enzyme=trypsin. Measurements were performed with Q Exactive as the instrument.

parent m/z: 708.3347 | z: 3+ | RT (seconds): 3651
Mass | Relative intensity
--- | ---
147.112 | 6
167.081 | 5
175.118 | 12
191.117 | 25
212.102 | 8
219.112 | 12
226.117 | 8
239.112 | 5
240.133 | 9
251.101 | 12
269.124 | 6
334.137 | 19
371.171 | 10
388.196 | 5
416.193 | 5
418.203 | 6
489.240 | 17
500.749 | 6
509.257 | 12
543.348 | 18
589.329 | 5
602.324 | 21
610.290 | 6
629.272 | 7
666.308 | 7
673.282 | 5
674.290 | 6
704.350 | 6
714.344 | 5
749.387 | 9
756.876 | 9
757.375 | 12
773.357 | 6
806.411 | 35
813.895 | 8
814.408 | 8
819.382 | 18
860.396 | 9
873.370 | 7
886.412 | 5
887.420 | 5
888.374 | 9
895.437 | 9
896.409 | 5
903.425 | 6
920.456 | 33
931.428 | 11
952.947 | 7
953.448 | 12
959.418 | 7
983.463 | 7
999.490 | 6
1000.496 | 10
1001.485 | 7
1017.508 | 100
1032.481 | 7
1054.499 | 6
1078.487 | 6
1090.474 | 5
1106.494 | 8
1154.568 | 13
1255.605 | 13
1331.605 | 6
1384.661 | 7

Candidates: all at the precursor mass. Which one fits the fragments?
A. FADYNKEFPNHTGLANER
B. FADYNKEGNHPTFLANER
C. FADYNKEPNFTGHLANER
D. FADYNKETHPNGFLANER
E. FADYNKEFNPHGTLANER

Candidate D. Ion types: b and y; matched: 12 for A, 13 for B, 12 for C, 19 for D and 12 for E.

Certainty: 99%
Peak annotations: 175.118 is y1 | 191.117 is a2 | 212.102 is PN internal | 219.112 is b2 | 239.112 is TH internal | 269.124 is PNG internal | 334.137 is b3 | 416.193 is PNGF internal | 418.203 is y3 | 489.240 is y4 | 500.749 is y9-NH3(2+) | 509.257 is y9(2+) | 602.324 is y5 | 749.387 is y6 | 756.876 is y13(2+) | 757.375 is y13(2+) isotope | 806.411 is y7 | 813.895 is y14(2+) | 886.412 is y15-H2O(2+) | 895.437 is y15(2+) | 903.425 is y8-NH3 | 920.456 is y8 | 952.947 is y16(2+) | 953.448 is y16(2+) isotope | 999.490 is y9-H2O | 1000.496 is y9-NH3 | 1017.508 is y9 | 1078.487 is a9 | 1106.494 is b9 | 1154.568 is y10 | 1255.605 is y11 | 1384.661 is y12